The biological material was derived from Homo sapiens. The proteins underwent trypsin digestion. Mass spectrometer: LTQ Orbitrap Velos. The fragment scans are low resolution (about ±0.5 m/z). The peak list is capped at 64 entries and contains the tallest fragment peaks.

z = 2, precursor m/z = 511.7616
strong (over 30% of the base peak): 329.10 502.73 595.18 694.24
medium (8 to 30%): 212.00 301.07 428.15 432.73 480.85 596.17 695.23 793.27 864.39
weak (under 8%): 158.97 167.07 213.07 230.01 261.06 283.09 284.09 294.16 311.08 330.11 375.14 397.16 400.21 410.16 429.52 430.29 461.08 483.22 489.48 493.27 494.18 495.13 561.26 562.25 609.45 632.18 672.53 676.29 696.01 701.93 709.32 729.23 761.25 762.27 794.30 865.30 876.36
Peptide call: [Delta:H(2)C(2)]-FSATEVTNK
Chance of being right: 25%
Measured neutral mass: 1021.509 Da
Annotation:
parent-H2O^2: 502.73
b8: 876.36